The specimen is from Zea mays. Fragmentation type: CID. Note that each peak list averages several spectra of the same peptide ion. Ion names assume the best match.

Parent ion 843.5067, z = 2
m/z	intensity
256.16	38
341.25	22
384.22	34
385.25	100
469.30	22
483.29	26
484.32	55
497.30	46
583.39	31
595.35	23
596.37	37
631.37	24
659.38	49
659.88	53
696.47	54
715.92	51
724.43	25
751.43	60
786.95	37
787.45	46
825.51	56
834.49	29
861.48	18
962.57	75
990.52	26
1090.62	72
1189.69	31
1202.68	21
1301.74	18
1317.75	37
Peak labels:
385.25,y3+ +PLR
484.32,y4+ +V
583.39,y5+ +V
696.47,y6+ +L
825.51,y7+ +E
962.57,y8+ +H
1090.62,y9+ +Q
1189.69,y10+ +V
595.35,y10++
1317.75,y12+ +GA
659.38,y12++
715.92,y13++ +I
751.43,y14++ +A
786.95,y15++ +A
256.16,b3+ +IAA
497.30,b6+ +IGA
596.37,b7+ +V
724.43,b8+ +Q
861.48,b9+ +H
990.52,b10+ +E
1202.68,b12+ +LV
1301.74,b13+ +V
469.30,a6+
834.49,prec-H2O++
659.88,y12++ 13C
787.45,y15++ 13C
Proposed sequence: IAAIGAVQHELVVPLR, secure, 99%
Modifications: none | Chemical formula: C77H132N22O20 | Order not shown by the fragments: G5-A6, P14-R16